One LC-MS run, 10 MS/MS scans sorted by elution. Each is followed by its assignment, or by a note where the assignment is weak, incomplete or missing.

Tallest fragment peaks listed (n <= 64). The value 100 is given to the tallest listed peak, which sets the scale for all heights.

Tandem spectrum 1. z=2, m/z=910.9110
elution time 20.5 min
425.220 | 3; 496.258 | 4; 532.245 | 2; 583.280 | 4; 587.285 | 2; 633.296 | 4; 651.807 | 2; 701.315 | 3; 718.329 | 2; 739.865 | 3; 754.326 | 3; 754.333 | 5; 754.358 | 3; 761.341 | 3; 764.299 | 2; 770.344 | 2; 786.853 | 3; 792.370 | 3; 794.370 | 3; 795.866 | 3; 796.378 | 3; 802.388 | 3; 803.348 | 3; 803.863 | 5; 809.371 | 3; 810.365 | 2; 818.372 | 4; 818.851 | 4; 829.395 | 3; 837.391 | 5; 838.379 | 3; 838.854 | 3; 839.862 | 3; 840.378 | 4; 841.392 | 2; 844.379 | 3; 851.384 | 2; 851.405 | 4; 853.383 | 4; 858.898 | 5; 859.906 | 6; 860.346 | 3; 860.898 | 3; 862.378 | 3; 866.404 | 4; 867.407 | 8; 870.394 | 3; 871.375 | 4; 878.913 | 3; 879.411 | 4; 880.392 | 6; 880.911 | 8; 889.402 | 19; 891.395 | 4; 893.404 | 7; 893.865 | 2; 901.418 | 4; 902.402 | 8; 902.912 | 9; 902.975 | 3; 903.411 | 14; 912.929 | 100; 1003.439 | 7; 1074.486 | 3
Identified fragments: 425.220 [y3] | 496.258 [y4] | 532.245 [b5] | 583.280 [y5] | 633.296 [b6] | 754.326 [y14++] | 786.853 [y15-CH4SO++] | 818.372 [b8] | 818.851 [y15++] | 840.378 [y8] | 878.913 [parent-CH4SO++] | 879.411 [parent-CH4SO++ M+1] | 902.402 [parent-NH3++] | 1003.439 [y9] | 1074.486 [y10]
Proposed peptide: LAEM(+15.99)ATNAYAGESASYR, 90%
Precursor mass error: +1.5 ppm
Bond coverage: 10 of 16
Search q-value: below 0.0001
Stretches of unproven order: L1-A2, M4-A5, A10-E12, S15-R17

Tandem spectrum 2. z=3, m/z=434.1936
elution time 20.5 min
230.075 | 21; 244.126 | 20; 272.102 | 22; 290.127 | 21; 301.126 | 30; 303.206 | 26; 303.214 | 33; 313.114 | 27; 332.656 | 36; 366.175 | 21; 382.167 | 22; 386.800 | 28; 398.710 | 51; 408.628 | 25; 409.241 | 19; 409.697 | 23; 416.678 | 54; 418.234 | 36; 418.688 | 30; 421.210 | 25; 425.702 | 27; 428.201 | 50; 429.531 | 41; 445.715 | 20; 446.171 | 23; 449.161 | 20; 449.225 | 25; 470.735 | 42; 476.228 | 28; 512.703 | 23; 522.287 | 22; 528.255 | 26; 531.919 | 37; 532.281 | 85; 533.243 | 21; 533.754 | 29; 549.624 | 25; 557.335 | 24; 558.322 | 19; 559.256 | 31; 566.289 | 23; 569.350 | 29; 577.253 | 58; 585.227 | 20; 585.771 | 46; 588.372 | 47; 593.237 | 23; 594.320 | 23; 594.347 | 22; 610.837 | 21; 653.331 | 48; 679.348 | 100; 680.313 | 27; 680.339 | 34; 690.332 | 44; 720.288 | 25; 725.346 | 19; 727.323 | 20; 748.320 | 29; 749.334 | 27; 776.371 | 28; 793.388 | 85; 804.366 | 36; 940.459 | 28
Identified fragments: 303.214 [y2] | 418.234 [y3] | 470.735 [y7++] | 532.281 [y4] | 679.348 [y5] | 776.371 [y6-NH3] | 793.388 [y6] | 940.459 [y7]
Proposed peptide: MDNFNFNDKR, 99%
Precursor mass error: -5.9 ppm
Bond coverage: 6 of 9
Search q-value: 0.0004
Stretches of unproven order: M1-N3, K9-R10

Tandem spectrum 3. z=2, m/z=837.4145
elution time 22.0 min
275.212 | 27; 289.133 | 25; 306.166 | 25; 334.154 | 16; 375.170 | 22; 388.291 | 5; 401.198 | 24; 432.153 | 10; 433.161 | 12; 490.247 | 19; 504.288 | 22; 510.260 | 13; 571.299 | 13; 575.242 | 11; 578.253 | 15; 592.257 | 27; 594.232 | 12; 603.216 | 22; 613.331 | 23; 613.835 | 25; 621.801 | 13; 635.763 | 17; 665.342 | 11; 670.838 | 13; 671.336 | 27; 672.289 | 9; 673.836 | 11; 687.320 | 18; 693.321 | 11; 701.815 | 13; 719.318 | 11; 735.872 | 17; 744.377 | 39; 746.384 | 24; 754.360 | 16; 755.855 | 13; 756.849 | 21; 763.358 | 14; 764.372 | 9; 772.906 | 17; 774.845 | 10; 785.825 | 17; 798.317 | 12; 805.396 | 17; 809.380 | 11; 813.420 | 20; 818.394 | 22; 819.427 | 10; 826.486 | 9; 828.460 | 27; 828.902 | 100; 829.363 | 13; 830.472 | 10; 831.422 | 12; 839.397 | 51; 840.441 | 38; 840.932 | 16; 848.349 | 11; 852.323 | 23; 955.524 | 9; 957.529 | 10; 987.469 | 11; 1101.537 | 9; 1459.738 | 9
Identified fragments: 275.212 [y2] | 334.154 [b2] | 388.291 [y3] | 603.216 [b5-NH3] | 613.331 [y11++] | 613.835 [y11++ M+1] | 670.838 [y12++] | 719.318 [b6] | 735.872 [y13-NH3++] | 744.377 [y13++] | 755.855 [b13-NH3++] | 764.372 [b13++] | 826.486 [y7] | 828.902 [parent-NH3++] | 848.349 [b7] | 955.524 [y8]
Proposed peptide: WFDGNVETHEALKK, 99%
Precursor mass error: -3.9 ppm
Bond coverage: 8 of 13
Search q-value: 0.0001
Stretches of unproven order: G4-V6, T8-A11

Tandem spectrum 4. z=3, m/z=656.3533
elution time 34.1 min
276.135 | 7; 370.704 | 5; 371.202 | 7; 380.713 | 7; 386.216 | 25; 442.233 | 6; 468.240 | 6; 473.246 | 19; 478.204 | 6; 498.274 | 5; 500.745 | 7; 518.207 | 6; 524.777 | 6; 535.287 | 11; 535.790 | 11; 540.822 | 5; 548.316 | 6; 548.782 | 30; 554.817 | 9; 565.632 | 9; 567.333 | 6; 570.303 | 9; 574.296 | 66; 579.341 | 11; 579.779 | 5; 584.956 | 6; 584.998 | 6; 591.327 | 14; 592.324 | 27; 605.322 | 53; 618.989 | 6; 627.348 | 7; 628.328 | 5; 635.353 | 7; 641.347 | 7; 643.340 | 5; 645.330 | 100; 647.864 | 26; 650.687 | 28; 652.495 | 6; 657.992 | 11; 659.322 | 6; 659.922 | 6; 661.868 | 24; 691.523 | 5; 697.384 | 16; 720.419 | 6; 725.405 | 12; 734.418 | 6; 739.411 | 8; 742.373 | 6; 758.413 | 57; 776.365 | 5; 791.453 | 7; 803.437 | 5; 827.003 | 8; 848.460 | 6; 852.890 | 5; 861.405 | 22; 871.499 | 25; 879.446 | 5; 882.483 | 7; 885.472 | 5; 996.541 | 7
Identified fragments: 276.135 [internal FQ] | 370.704 [y8-H2O++] | 371.202 [y8-NH3++] | 386.216 [y4] | 473.246 [y5] | 548.782 [b9++] | 574.296 [y6] | 605.322 [b10++] | 645.330 [y7] | 650.687 [parent-NH3+++] | 661.868 [b11++] | 697.384 [b12++] | 739.411 [y14++] | 758.413 [y8] | 803.437 [y15++] | 871.499 [y9]
Proposed peptide: DVFQHKPMLLLATSPGGR, 90%
Precursor mass error: -4.0 ppm
Bond coverage: 8 of 17
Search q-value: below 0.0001
Stretches of unproven order: D1-F3, H5-L9, P15-R18

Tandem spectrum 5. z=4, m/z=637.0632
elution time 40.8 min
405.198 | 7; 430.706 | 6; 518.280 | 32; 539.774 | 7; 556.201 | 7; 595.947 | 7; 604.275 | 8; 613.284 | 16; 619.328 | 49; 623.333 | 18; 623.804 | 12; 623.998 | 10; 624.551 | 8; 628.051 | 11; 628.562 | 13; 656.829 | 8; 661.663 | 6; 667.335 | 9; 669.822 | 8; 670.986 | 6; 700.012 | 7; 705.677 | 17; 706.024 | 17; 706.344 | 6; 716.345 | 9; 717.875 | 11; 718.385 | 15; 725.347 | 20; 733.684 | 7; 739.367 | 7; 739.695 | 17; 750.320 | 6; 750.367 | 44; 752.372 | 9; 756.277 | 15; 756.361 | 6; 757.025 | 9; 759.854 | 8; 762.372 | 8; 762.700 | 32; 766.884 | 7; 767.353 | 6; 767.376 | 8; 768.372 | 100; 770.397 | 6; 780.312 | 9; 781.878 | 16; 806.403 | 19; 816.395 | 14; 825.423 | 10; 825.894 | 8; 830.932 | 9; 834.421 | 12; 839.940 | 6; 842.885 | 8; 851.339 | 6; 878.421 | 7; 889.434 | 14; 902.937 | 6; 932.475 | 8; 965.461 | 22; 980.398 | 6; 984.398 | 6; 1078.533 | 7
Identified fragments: 405.198 [y3] | 430.706 [y7-H2O++] | 518.280 [y4] | 539.774 [y9++] | 619.328 [y5] | 667.335 [y17+++] | 705.677 [y18+++] | 717.875 [y12++] | 725.347 [b13-H2O++] | 739.367 [y19+++] | 739.695 [y19+++ M+1] | 750.367 [y6] | 768.372 [y20+++] | 780.312 [b7-H2O] | 781.878 [b14-H2O++] | 825.894 [b15-NH3++] | 878.421 [y7] | 889.434 [b16-H2O++] | 965.461 [y8] | 980.398 [b9-H2O] | 1078.533 [y9]
Proposed peptide: EISTDHDAEIDKLISQMTLEEK, 99%
Precursor mass error: -1.1 ppm
Bond coverage: 12 of 21
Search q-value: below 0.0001
Stretches of unproven order: E1-I2, H6-I10, D11-L13, E20-K22

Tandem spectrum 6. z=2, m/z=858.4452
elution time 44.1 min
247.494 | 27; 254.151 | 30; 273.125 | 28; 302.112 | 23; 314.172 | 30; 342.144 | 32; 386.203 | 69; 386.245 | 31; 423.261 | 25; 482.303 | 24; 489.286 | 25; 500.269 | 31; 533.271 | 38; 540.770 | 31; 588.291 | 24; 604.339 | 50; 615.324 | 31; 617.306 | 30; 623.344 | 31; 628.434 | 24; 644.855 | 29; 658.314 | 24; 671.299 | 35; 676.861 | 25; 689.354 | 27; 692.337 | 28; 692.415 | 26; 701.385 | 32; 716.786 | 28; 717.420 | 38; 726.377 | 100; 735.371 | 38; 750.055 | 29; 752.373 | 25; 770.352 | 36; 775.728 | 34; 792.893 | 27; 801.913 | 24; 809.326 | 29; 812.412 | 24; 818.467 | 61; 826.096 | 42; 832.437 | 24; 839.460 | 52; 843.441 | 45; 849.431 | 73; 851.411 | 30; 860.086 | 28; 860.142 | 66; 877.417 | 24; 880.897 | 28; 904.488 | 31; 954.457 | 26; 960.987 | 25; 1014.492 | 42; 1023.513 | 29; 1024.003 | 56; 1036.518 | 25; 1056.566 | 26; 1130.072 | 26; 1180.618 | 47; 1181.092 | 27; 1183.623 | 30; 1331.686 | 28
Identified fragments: 386.203 [b4] | 533.271 [b5] | 726.377 [y6] | 839.460 [y7] | 849.431 [parent-H2O++] | 877.417 [b8]
Proposed peptide: NTGIFTGWISYTLSR, 90%
Precursor mass error: +4.6 ppm
Bond coverage: 4 of 14
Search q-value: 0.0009
Stretches of unproven order: N1-I4, T6-W8, S10-R15

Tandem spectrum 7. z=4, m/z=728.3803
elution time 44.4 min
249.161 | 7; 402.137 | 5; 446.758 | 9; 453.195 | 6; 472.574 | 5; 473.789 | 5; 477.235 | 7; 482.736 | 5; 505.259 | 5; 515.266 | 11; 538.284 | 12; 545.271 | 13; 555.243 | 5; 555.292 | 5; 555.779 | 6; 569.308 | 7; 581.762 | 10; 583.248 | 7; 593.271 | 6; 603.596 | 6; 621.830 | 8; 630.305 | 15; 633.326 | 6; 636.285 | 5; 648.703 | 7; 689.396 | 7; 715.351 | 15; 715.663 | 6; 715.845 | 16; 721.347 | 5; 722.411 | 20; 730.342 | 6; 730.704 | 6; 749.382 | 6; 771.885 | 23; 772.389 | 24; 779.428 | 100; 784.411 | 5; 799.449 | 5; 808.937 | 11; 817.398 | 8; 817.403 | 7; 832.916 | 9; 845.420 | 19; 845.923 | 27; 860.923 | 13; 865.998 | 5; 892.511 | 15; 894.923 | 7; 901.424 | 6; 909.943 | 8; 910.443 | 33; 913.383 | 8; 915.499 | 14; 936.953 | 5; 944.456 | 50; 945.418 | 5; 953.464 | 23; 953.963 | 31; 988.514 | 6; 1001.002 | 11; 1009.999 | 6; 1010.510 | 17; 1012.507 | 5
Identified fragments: 446.758 [y8++] | 477.235 [b13+++] | 505.259 [internal IYLD] | 538.284 [y4] | 715.351 [b13++] | 722.411 [y6] | 771.885 [b14++] | 772.389 [b14++ M+1] | 779.428 [y7] | 845.420 [b15++] | 845.923 [b15++ M+1] | 892.511 [y8] | 901.424 [b16-NH3++] | 909.943 [b16++] | 944.456 [b17-H2O++] | 953.464 [b17++] | 953.963 [b17++ M+1] | 1001.002 [b18-H2O++] | 1009.999 [b18++]
Proposed peptide: VPVQHFGENIHGNIFESLIGAIYLDK, 90%
Precursor mass error: -5.3 ppm
Bond coverage: 9 of 25
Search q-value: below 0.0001
Stretches of unproven order: V1-N13, A21-I22, Y23-K26

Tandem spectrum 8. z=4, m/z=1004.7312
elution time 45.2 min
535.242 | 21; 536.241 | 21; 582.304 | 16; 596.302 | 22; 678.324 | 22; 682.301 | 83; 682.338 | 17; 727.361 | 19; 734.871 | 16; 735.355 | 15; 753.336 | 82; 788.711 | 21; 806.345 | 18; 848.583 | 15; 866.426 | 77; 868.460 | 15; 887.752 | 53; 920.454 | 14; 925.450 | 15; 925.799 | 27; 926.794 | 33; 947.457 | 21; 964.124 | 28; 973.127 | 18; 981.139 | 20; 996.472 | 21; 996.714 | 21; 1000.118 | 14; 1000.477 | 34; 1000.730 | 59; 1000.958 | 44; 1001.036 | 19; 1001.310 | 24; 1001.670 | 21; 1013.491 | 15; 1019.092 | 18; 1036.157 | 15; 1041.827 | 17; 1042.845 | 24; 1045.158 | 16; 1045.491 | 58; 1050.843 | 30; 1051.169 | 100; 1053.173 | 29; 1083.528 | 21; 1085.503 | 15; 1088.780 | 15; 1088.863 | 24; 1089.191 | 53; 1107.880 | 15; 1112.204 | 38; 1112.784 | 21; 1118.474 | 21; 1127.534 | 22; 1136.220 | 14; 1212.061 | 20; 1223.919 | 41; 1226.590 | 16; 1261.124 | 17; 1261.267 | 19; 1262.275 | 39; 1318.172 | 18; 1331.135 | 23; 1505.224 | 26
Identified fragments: 535.242 [y5] | 596.302 [b5] | 678.324 [y12++] | 682.301 [y6] | 734.871 [y13++] | 753.336 [y7] | 866.426 [y8] | 887.752 [b25+++] | 925.450 [b26+++] | 996.472 [y9-NH3] | 1000.477 [parent-NH3++++] | 1000.730 [parent-NH3++++ M+1] | 1013.491 [y9] | 1050.843 [b29+++] | 1051.169 [b29+++ M+1] | 1085.503 [b10] | 1112.204 [b31+++] | 1127.534 [y10] | 1261.267 [y35+++] | 1331.135 [b25++]
Proposed peptide: AYLFTSESVSEGHPDKVADQISDALIDNFLAFDADSK, 90%
Precursor mass error: -1.3 ppm
Bond coverage: 12 of 36
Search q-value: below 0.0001
Stretches of unproven order: A1-Y2, L3-T5, S6-S10, E11-A24, D33-K37

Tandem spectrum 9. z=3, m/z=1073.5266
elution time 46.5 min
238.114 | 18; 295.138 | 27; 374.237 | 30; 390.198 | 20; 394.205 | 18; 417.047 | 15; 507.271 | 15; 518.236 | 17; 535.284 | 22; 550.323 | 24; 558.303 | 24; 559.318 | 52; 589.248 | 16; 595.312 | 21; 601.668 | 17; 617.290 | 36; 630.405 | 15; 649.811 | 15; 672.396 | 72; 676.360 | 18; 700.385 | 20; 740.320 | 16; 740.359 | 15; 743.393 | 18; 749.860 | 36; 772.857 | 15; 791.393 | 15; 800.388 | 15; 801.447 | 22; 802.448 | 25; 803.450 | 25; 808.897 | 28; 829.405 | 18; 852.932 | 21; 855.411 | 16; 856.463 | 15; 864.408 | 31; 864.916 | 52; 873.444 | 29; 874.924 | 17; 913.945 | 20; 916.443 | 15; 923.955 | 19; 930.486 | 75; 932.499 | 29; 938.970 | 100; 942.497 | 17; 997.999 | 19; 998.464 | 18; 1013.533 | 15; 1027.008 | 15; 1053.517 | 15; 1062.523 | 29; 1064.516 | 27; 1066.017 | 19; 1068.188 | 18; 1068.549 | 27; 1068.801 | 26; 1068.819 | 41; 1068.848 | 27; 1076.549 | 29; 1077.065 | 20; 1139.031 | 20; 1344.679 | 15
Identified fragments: 374.237 [y3] | 390.198 [internal LFE] | 535.284 [b6-H2O] | 559.318 [y5] | 617.290 [internal PGFTVD] | 672.396 [y6] | 801.447 [y7] | 829.405 [b8] | 852.932 [y15-NH3++] | 930.486 [y8] | 942.497 [b9] | 1013.533 [b10] | 1139.031 [y21++]
Proposed peptide: EPGGVLFEIATDNPGFTVDESLEELGQNLK, 90%
Precursor mass error: -2.7 ppm
Bond coverage: 8 of 29
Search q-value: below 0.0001
Stretches of unproven order: E1-E8, T11-L22, G26-Q27, N28-K30

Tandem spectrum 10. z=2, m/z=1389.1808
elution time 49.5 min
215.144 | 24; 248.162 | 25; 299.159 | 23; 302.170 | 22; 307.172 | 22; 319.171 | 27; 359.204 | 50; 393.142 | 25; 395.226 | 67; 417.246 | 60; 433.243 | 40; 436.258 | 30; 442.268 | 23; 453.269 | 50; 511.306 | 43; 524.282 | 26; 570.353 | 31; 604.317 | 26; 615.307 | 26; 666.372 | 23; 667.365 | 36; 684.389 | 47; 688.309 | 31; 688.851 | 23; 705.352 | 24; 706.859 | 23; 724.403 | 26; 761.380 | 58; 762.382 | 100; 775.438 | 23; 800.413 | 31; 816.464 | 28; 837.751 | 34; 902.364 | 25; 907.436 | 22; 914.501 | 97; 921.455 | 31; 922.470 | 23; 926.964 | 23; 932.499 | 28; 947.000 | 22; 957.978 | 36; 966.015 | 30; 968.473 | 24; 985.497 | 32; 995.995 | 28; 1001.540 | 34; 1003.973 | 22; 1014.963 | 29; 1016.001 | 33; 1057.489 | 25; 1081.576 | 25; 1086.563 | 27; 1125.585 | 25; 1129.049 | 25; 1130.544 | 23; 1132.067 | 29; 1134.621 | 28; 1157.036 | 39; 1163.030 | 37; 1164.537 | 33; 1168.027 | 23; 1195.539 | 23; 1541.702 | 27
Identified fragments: no assignments
Proposed peptide: unidentified
Some peaks fit a peptide that may have been co-isolated: TILENIMVSYAGGDSFGFLGGDVNATK, 2+, precursor 1388.68. Ions: 248.162 [y2] | 433.243 [y4] | 684.389 [b6] | 761.380 [y8] | 914.501 [b8] | 1001.540 [b9]

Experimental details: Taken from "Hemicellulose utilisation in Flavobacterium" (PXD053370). The sample was sourced from Flavobacterium sp. F52. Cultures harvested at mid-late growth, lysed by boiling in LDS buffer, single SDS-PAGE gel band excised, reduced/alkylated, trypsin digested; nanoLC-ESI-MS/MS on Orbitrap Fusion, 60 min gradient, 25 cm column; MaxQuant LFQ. Experimental condition: strain: DSM2064 (UW101); material: whole cells; medium: minimal A medium with xyloglucan. The protease used was trypsin. The data come from Orbitrap Fusion.